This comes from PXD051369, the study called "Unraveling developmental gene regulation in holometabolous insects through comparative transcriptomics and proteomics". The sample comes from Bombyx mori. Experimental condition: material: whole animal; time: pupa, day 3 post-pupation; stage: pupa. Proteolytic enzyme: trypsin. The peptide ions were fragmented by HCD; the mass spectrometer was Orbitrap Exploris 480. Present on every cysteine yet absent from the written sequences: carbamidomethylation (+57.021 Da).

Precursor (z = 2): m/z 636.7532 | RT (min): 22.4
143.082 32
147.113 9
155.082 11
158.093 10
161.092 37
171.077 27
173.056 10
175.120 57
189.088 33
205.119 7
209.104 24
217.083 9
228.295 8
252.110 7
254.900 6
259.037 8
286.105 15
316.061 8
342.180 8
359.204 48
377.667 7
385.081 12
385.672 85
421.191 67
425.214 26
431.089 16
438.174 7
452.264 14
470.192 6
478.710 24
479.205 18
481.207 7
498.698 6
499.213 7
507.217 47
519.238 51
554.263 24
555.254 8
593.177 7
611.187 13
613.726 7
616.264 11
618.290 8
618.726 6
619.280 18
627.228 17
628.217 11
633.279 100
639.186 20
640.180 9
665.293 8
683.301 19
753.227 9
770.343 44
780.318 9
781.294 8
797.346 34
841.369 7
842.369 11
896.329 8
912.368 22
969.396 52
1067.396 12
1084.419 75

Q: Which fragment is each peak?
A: 175.12 y1, 425.21 y3, 554.26 y4, 683.30 y5, 797.35 y6, 912.37 y7, 969.40 y8, 1084.42 y9, 189.09 b2, 158.09 y1-NH3, 665.29 y5-H2O, 780.32 y6-NH3, 1067.40 y9-NH3, 171.08 b2-H2O, 286.11 b3-H2O, 161.09 a2

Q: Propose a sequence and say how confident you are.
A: STDGDNEESYR
Probability: 0.99